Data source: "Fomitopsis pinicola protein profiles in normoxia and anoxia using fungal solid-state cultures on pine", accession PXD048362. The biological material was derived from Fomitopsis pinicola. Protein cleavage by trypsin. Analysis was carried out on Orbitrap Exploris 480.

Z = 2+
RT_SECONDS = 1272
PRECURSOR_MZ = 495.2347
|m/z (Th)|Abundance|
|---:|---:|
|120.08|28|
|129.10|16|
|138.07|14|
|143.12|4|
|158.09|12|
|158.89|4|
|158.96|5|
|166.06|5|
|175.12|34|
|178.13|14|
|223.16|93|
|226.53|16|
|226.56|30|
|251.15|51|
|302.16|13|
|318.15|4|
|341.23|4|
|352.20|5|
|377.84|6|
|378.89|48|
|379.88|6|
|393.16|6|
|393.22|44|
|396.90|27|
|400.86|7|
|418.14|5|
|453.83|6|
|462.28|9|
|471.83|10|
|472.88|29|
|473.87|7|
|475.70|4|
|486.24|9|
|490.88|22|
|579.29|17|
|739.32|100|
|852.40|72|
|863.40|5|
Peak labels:
mz,ion
175.12,y1 +R
393.22,y3 +AF
579.29,y5 +AD
739.32,y6 +C[Carbamidomethyl]
852.40,y7 +L
251.15,b2 +HL
158.09,y1-NH3
223.16,a2
418.14,internal C[Carbamidomethyl]ADA
120.08,imm. F
What it could be:
  HLC[Carbamidomethyl]ADAFR | high
PTMs: carbamidomethylation on C3
Chemical formula: C42H64N14O12S
Theoretical neutral mass: 988.4549 Da
Precursor mass error: -0.0 ppm
Backbone bonds with an ion: 5 of 7
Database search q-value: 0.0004
Observed mass: 988.455 Da